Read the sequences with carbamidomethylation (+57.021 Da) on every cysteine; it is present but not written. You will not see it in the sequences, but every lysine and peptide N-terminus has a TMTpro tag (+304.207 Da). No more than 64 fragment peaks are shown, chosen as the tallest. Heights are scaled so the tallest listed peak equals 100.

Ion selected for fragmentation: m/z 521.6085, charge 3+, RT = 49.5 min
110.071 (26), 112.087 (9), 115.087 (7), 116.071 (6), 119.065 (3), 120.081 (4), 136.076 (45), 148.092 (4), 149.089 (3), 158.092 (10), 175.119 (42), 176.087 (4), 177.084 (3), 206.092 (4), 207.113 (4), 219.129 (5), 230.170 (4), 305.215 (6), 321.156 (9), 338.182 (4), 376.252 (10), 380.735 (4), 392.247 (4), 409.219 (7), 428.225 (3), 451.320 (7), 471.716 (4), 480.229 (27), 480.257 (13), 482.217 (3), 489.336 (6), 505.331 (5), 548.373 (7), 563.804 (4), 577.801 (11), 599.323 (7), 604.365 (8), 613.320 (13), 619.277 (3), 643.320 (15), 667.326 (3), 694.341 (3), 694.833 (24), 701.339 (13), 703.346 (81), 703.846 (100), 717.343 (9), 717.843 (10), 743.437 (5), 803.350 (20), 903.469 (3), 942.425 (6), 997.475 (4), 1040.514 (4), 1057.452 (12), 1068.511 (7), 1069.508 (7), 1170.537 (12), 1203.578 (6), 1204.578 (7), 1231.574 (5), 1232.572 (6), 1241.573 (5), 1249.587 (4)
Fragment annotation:
175.119 y1 +R
338.182 y2 +Y
409.219 y3 +A
480.257 y4 +A
643.320 y5 +Y
803.350 y6 +C
480.229 y7++ +R
376.252 b1 +A
489.336 b2 +L
604.365 b3 +D
380.735 b4++ +R
577.801 b7++ +CYA
613.320 b8++ +A
158.092 y1-NH3
321.156 y2-NH3
942.425 y7-NH3
471.716 y7-NH3++
1057.452 y8-NH3
1170.537 y9-NH3
743.437 b4-NH3
903.469 b5-NH3
112.087 immonium R-NH3
136.076 immonium Y
305.215 tag ion
Top candidate: ALDRCYAAYR (almost certain)
Modified residues: only the fixed ones
Calculated mass: 1561.7996 Da
Mass error: +2.6 ppm
Cleavages seen: 9 of 9
Species: Mus musculus
Measured neutral mass: 1561.804 Da
Stretches of unproven order: none

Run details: The study's record names Acyrthosiphon pisum and Mus musculus. Sample conditions: material: tissue membrane protein fraction (pooled TMT mix of six tissues); tmt channels: kidney, heart, brain, liver, brown adipose tissue, white adipose tissue (2 replicates each), tissue mixture; extract: SDC-ACE enriched de-palmitoylated peptides; method: TMTpro labelling, high pH RP fractionation, Orbitrap Exploris 480, HCD; fraction: high pH fraction 05. Protein digestion was performed with trypsin. Fragment ions were generated by HCD.